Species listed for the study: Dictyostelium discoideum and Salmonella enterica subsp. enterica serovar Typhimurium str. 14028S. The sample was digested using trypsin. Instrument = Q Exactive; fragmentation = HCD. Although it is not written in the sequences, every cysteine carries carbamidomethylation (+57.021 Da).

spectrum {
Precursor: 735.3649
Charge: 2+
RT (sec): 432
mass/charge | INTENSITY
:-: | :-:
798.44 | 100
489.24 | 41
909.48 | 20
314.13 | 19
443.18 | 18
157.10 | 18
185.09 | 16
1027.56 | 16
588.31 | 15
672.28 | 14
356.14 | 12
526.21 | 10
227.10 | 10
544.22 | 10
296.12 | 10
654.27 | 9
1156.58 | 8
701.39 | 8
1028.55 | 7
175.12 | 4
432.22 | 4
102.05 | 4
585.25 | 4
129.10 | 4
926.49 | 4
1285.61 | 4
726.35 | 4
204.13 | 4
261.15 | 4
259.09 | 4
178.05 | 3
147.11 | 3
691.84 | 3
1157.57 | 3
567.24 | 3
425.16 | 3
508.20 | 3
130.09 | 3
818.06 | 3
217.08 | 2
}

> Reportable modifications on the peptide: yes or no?
No, none to report.

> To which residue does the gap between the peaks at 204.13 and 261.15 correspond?
Peak-to-peak difference 57.02; matches glycine (G), residue mass 57.02.

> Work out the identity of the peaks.
798.44: y10; 489.24: y7; 909.48: y11-NH3; 314.13: b3; 443.18: b4; 157.10: a2; 185.09: b2; 1027.56: y12; 588.31: y8; 672.28: b6; 356.14: int(PEE); 526.21: b5-H2O; 227.10: int(PE); 544.22: b5; 296.12: b3-H2O; 654.27: b6-H2O; 1156.58: y13; 701.39: y9; 432.22: y6; 102.05: imm E; 585.25: int(PEETQ); 129.10: y1-H2O; 926.49: y11; 726.35: precursor-H2O 2+; 204.13: y2; 261.15: y3; 259.09: int(EE); 147.11: y1; 691.84: y15 2+; 425.16: b4-H2O; 130.09: y1-NH3

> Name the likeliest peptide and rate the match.
* SPEETQPLVGGGGGGK: confident